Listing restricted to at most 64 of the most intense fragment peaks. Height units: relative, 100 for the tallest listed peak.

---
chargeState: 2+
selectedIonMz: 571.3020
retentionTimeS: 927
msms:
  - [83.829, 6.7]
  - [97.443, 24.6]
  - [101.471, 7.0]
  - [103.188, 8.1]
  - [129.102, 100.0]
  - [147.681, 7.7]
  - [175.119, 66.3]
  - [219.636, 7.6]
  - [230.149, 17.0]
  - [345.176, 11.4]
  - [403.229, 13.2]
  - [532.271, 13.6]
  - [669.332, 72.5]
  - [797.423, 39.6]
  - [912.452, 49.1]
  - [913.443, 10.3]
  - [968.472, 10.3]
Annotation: 175.12 (y1+), 230.15 (b2+), 345.18 (b3+), 403.23 (y3+), 532.27 (y4+), 669.33 (y5+), 797.42 (y6+), 912.45 (y7+)
Peptide call: TKDKHEIDR
Estimated probability: 99%
Modifications: none; Chemical formula: C47H80N16O17; Calculated monoisotopic mass: 1140.5887 Da; Precursor error: +0.6 ppm; Bonds covered: 6 of 8

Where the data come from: Species: Mus musculus. The sample: material: whole brain lysate immunoprecipitate; treatment: control IgG IP; extract: gel plug in-gel tryptic digest. Enzyme used for proteolysis: trypsin. Instrument used: Q Exactive Plus. Fragmentation used: HCD.